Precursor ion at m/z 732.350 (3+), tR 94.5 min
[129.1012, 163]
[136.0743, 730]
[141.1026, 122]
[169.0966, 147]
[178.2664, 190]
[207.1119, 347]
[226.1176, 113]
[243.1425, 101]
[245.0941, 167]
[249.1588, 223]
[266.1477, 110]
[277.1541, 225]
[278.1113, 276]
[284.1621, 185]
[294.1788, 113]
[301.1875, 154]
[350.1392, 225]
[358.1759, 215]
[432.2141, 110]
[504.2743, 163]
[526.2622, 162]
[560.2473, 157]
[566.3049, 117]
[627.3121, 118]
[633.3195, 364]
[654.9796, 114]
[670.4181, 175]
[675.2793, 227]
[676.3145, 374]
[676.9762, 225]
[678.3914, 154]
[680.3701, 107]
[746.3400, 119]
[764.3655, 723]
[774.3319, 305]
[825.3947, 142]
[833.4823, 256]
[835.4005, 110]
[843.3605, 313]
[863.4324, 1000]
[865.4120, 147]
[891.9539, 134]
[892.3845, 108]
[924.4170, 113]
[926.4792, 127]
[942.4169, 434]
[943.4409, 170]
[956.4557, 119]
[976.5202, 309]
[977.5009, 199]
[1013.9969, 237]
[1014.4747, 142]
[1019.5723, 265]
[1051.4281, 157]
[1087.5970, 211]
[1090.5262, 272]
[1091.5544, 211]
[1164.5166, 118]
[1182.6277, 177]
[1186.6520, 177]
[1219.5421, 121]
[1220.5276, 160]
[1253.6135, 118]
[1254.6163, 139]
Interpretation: PAPM(+15.99)ISDDVYNIVMENKDK (secure, 99%)
PTMs: oxidation on M4 | Elemental formula: C94H151N23O33S2 | Calculated monoisotopic mass: 2194.0286 Da | Explained intensity: 51% | Bond coverage: 10 of 18 | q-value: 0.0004 | Order not shown by the fragments: P1-A2, M4-I5, S6-D8, Y10-N11, N16-K19
Annotated peaks:
129.1012,y1-H2O+
136.0743,imm. Y
141.1026,a2+
169.0966,b2+
243.1425,internal NK
245.0941,internal PM(+15.99)
266.1477,b3+
278.1113,internal YN
358.1759,internal PM(+15.99)I
432.2141,y7++
504.2743,y4+
526.2622,b5+
627.3121,y10++
633.3195,y5+
676.3145,y17+++
746.3400,y6-H2O+
764.3655,y6+
835.4005,y14++
843.3605,b8+
863.4324,y7+
924.4170,b9-H2O+
942.4169,b9+
956.4557,y16-H2O++
976.5202,y8+
1219.5421,b11+
1253.6135,y10+
1254.6163,y10+ 13C

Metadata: The protease used was trypsin. Fragmented by HCD.